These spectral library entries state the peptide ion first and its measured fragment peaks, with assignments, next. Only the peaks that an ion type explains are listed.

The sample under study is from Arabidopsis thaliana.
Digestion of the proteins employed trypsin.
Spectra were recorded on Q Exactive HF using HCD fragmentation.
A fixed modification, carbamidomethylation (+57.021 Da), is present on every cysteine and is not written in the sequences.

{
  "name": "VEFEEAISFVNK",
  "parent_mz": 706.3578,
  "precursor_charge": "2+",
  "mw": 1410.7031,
  "moz": [102.06, 120.08, 129.10, 130.09, 147.11, 201.12, 229.12, 249.12, 261.16, 277.12, 376.19, 594.32, 778.44, 907.49, 1036.53, 1183.60],
  "rel_int": [66, 999, 407, 77, 286, 540, 572, 91, 237, 202, 56, 119, 89, 220, 81, 117],
  "ann": ["imm E", "imm F", "y1-H2O", "y1-NH3", "y1", "a2", "b2", "internal EF-CO", "y2", "internal EF", "b3", "y5", "y7", "y8", "y9", "y10"]
}
Match confidence: very high, 99%

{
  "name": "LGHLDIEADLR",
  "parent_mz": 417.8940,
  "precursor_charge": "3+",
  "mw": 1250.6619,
  "moz": [102.06, 110.07, 158.09, 175.12, 195.09, 251.15, 268.64, 271.18, 288.20, 308.17, 366.18, 403.23, 421.26, 423.20, 474.27, 508.29, 518.27, 536.28, 569.79, 585.30, 603.31, 649.37, 778.41],
  "rel_int": [198, 142, 21, 236, 68, 22, 87, 63, 999, 153, 57, 217, 67, 113, 353, 18, 54, 466, 16, 120, 112, 159, 26],
  "ann": ["imm E", "imm H", "y1-NH3", "y1", "internal GH", "internal HL", "b5(2+)", "y2-NH3", "y2", "b3", "internal HLD", "y3", "b4", "internal GHLD", "y4", "a5", "b5-H2O", "b5", "y10(2+)", "y5-H2O", "y5", "b6", "b7"]
}
Match confidence: very high, 99%

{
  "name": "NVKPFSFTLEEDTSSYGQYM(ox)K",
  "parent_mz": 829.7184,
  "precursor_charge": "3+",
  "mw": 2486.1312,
  "moz": [102.06, 120.08, 129.10, 130.09, 136.08, 147.11, 171.08, 186.12, 187.15, 189.09, 214.12, 215.14, 217.08, 230.15, 241.08, 243.13, 245.08, 259.09, 294.15, 342.21, 349.15, 356.11, 374.12, 393.21, 452.24, 452.74, 457.21, 460.25, 461.24, 487.20, 508.78, 509.28, 568.24, 578.29, 582.31, 585.27, 625.26, 642.29, 673.37, 693.36, 741.36, 754.87, 805.36, 820.43, 892.39, 903.48, 915.42, 921.49, 979.42, 1034.58, 1080.47, 1131.50, 1163.61, 1195.50, 1292.66, 1306.53, 1324.54, 1389.57, 1407.68, 1435.59, 1453.57],
  "rel_int": [171, 306, 999, 142, 206, 240, 48, 682, 71, 58, 515, 194, 155, 53, 134, 298, 42, 151, 423, 43, 64, 80, 79, 138, 301, 170, 479, 58, 194, 54, 159, 167, 62, 321, 59, 182, 55, 869, 67, 49, 219, 138, 582, 278, 707, 395, 243, 482, 642, 276, 342, 141, 276, 419, 81, 61, 209, 47, 56, 71, 163],
  "ann": ["imm E", "imm F", "y1-H2O", "y1-NH3", "imm Y", "y1", "internal TS-H2O", "a2", "internal TL-CO", "internal TS", "b2", "internal TL", "internal DT", "y2-CH4SO", "internal EE-H2O", "internal LE", "internal ED", "internal EE", "y2", "b3", "internal YGQ", "internal EED-H2O", "internal EED", "y3-CH4SO", "b8-H2O(2+)", "b8-NH3(2+)", "y3", "internal KPFS", "b8(2+)", "internal LEED", "b9-H2O(2+)", "b9-NH3(2+)", "y4-NH3", "y5-CH4SO", "b10(2+)", "y4", "y5-NH3", "y5", "b6", "internal PFSFTL", "y6-CH4SO", "b13(2+)", "y6", "b7", "y7", "b8-H2O", "y8-CH4SO", "b8", "y8", "b9", "y9", "y10-CH4SO", "b10", "y10", "b11", "y11-H2O", "y11", "y12-CH4SO", "b12", "y12-H2O", "y12"]
}
Match confidence: very high, 99%